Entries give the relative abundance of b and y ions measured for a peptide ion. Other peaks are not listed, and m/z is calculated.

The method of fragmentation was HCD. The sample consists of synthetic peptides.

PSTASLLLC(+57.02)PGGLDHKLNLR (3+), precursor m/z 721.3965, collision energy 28
1) 175.119, 30 (y1)
2) 185.092, 46 (b2)
3) 286.140, 20 (b3)
4) 357.177, 19 (b4)
5) 444.209, 13 (b5)
6) 557.293, 16 (b6)
7) 610.349, 85 (y11²⁺)
8) 670.377, 17 (b7)
9) 690.364, 81 (y12²⁺)
10) 746.906, 72 (y13²⁺)
11) 780.484, 15 (y6)
12) 803.448, 100 (y14²⁺)
13) 859.990, 47 (y15²⁺)
14) 903.506, 94 (y16²⁺)
15) 939.025, 37 (y17²⁺)
16) 943.492, 16 (b9)
17) 989.549, 59 (y18²⁺)
18) 1033.065, 35 (y19²⁺)
19) 1219.691, 38 (y11)
20) 1379.721, 14 (y12)

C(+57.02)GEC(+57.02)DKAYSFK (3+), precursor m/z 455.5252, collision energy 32
1) 147.113, 100 (y1)
2) 218.059, 18 (b2)
3) 294.181, 48 (y2)
4) 347.102, 36 (b3)
5) 372.208, 9 (y6²⁺)
6) 381.213, 70 (y3)
7) 429.721, 8 (y7²⁺)
8) 507.133, 5 (b4)
9) 509.737, 60 (y8²⁺)
10) 544.277, 70 (y4)
11) 574.258, 16 (y9²⁺)
12) 602.769, 73 (y10²⁺)
13) 615.314, 67 (y5)
14) 622.160, 9 (b5)
15) 743.409, 23 (y6)
16) 750.255, 5 (b6)
17) 858.436, 17 (y7)
18) 1018.466, 13 (y8)

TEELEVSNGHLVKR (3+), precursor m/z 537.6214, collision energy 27
1) 175.119, 4 (y1)
2) 231.098, 37 (b2)
3) 303.214, 2 (y2)
4) 326.716, 1 (y5²⁺)
5) 355.227, 1 (y6²⁺)
6) 360.140, 13 (b3)
7) 402.282, 2 (y3)
8) 412.248, 2 (y7²⁺)
9) 455.764, 14 (y8²⁺)
10) 473.224, 2 (b4)
11) 505.299, 22 (y9²⁺)
12) 515.366, 2 (y4)
13) 569.820, 34 (y10²⁺)
14) 626.362, 43 (y11²⁺)
15) 652.425, 1 (y5)
16) 690.883, 100 (y12²⁺)
17) 701.335, 1 (b6)
18) 709.447, 2 (y6)
19) 755.405, 10 (y13²⁺)
20) 823.490, 2 (y7)
21) 910.522, 8 (y8)
22) 1009.590, 3 (y9)
23) 1138.633, 1 (y10)